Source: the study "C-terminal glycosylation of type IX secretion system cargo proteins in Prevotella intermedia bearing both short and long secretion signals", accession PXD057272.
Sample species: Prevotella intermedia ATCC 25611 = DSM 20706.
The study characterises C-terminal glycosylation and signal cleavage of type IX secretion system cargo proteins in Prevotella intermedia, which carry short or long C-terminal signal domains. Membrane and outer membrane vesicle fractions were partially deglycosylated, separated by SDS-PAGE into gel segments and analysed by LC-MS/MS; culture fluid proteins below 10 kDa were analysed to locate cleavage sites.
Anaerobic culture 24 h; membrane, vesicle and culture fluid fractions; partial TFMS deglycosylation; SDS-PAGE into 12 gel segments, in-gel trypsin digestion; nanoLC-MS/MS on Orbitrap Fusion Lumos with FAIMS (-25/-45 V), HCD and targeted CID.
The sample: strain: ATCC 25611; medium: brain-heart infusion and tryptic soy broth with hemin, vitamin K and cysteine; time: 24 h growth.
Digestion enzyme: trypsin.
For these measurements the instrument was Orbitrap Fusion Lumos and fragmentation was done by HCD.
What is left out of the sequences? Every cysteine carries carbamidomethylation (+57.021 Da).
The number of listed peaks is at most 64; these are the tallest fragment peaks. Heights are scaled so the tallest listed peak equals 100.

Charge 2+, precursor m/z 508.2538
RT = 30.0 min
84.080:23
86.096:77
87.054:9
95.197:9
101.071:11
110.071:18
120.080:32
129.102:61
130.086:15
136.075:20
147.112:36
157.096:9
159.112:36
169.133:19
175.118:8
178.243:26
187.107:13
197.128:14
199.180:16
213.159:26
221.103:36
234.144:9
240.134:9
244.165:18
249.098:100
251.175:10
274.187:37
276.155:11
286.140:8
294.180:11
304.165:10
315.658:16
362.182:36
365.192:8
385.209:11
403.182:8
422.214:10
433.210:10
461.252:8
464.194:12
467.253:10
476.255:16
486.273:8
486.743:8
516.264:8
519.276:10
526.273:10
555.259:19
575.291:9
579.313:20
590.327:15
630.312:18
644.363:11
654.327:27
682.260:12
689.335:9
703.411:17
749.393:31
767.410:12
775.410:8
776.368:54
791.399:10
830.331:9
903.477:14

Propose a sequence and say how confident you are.
- [-17.0265]-QHIVNM[+15.9949]FK	0.99

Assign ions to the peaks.
249.098,b2+
86.096,immonium L/I
129.102,y1-H2O+
221.103,a2+
147.112,y1+
362.182,b3+
120.080,immonium F
654.327,y5+
84.080,immonium K-NH3
555.259,y4+
110.071,immonium H
703.411,y6-CH4SO+
476.255,precursor-CH4SO++
130.086,y1-NH3+
590.327,y5-CH4SO+
767.410,y6+
294.180,y2+
101.071,immonium Q
575.291,b5+
87.054,immonium N
461.252,b4+
Looks chimeric with: GAHHLNVNVFGVEK, 3+, precursor 507.60. Ions: y2+ 276.155, b4+ 403.182, b5+ 516.264, y5+ 579.313, b6+ 630.312